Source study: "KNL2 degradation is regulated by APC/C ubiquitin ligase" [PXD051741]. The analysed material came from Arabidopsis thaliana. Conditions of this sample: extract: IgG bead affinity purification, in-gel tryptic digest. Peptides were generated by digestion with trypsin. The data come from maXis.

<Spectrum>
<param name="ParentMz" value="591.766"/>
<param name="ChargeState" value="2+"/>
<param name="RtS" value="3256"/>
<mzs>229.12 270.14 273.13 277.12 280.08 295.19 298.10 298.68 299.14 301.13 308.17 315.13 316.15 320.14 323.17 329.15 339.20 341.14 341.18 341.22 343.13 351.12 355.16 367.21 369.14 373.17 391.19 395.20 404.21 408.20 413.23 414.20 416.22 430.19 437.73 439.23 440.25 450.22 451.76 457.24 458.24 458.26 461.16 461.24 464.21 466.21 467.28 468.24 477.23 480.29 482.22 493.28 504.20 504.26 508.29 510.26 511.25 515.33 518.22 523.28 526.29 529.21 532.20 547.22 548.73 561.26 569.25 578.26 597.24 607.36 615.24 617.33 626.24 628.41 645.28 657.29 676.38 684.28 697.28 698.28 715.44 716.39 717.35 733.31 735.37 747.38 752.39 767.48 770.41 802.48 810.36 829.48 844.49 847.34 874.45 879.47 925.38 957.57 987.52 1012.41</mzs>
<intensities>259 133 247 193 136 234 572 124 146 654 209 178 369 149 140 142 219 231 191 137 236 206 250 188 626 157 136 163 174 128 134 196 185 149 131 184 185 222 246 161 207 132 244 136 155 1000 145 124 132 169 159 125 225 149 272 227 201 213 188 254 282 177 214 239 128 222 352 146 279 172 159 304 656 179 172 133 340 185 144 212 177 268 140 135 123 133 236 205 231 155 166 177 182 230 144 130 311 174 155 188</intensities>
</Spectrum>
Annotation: 329.15 (y2), 355.16 (b4-H2O), 373.17 (b4), 466.21 (y3), 468.24 (b5-H2O), 626.24 (y4), 697.28 (y5), 810.36 (y6), 925.38 (y7), 1012.41 (y8)
Peptide matches: {"GLSDLAC[Carbamidomethyl]HYF": "probable, 90%"}
Formula: C53H75N13O16S; Monoisotopic mass: 1181.5175 Da; Explained intensity: 15%; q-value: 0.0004; Measured neutral mass: 1181.517 Da; Specificity: one end was not made by the enzyme; Residues the ladder does not order: G1-L2, Y9-F10